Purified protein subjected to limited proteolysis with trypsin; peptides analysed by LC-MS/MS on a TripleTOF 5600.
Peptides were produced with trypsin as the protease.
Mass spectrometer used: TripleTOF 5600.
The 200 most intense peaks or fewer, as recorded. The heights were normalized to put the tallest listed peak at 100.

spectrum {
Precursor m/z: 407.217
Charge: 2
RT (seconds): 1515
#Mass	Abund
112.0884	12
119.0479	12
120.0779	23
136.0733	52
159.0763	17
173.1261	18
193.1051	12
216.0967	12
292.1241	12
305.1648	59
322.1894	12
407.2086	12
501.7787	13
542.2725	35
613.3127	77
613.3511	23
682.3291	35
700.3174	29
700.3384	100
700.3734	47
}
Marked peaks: 112.0884 -> immonium R-NH3, 120.0779 -> immonium F, 136.0733 -> immonium Y, 159.0763 -> int SA, 173.1261 -> a2, 216.0967 -> int SAG, 305.1648 -> y2-NH3, 322.1894 -> y2, 542.2725 -> y4, 613.3127 -> y5, 682.3291 -> y6-H2O, 700.3384 -> y6
Proposed peptides:
* ISAGYFR (confidence 0.99)
Mods: none
Chemical formula: C38H56N10O10
Calculated mass: 812.4181 Da
Backbone bonds with an ion: 4 of 6
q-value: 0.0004
Source protein: Glutamate--cysteine ligase (gshA, Q8X900)
Protein positions: 176-182
Taxon: Escherichia coli
Observed mass: 812.419 Da
Residues whose order the peaks leave open: G4-Y5, F6-R7